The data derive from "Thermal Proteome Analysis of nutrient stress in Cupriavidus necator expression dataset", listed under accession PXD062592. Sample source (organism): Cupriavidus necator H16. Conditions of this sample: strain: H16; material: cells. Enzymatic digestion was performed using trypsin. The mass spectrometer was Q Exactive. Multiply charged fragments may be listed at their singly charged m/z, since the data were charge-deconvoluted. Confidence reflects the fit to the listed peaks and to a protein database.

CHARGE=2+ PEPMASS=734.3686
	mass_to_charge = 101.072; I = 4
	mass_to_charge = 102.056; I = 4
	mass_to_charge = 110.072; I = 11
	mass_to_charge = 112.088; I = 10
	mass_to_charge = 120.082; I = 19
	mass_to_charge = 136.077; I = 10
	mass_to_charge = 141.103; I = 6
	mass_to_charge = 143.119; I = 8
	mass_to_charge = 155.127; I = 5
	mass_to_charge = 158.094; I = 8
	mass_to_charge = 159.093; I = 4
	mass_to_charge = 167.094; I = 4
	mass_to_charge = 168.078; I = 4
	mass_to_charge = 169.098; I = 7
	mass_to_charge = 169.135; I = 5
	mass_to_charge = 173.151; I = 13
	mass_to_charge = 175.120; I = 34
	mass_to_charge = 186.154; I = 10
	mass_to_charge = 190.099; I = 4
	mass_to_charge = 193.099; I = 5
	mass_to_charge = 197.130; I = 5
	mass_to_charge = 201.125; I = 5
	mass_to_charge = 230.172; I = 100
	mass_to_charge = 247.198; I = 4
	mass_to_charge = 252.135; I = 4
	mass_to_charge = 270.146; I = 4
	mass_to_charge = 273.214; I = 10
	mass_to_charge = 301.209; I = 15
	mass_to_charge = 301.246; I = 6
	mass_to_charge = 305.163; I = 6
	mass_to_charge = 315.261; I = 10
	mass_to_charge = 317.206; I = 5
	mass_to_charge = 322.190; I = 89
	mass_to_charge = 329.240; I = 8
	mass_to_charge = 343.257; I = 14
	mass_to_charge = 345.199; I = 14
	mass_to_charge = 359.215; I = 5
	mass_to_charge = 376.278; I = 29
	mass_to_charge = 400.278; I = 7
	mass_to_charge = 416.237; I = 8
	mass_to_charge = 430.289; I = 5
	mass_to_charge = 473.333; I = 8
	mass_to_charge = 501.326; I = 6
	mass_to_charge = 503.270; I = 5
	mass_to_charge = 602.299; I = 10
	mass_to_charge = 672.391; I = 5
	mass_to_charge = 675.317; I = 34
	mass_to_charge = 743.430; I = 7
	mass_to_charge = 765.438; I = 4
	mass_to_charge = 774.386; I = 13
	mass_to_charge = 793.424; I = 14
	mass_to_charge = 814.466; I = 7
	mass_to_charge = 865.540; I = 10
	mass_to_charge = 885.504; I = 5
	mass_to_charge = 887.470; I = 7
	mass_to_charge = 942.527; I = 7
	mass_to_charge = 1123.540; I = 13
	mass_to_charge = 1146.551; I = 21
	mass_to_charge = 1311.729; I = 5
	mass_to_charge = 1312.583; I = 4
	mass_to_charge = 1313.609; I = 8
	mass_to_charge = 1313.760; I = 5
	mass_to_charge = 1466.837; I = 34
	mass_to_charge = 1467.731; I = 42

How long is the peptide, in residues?
12 residues.

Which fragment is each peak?
y(1) = 175.120 | y(2) = 322.190 | y(7) = 793.424 | y(11) = 1123.540 | b(1) = 345.199 | b(3) = 503.270 | b(5) = 675.317 | b(6) = 774.386 | b(7) = 887.470 | b(10) = 1146.551 | y(1)-17 = 158.094 | y(2)-17 = 305.163 | a(1) = 317.206 | parent = 1467.731 | imm. R-17 = 112.088 | imm. F = 120.082 | intact tag = 230.172

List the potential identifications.
[+229.1629]-DGTGDVLSGDFR
Match confidence: confident
Not ruled out: none

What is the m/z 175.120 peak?
m/z 175.120 is due to y(1), that is, the last residue (R), charge 1+.